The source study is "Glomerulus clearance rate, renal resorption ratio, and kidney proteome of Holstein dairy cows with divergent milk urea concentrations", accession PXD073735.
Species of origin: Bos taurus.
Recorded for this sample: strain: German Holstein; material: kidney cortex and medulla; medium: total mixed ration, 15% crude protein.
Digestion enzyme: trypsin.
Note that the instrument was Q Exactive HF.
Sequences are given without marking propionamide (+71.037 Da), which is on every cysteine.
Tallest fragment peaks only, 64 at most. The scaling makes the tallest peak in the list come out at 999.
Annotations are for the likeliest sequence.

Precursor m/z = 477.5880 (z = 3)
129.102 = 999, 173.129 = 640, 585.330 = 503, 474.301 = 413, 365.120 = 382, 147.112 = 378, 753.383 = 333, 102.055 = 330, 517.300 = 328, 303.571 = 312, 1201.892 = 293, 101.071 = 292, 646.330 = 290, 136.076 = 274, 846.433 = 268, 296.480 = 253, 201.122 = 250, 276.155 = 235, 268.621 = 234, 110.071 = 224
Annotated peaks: 147.11: y1 | 276.16: y2 | 517.30: y4 | 646.33: y5 | 846.43: y7 | 585.33: b5 | 129.10: y1-H2O | 101.07: Q immonium | 102.06: E immonium
Suggested sequence: KLSQQAEELQEK
Estimated confidence: highly likely
Formula: C60H103N17O23
Bonds covered: 5 of 11
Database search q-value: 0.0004
Protein's organism: Bos taurus
Precursor neutral mass: 1429.742 Da
Stretches of unproven order: K1-Q5, A6-E7, L9-Q10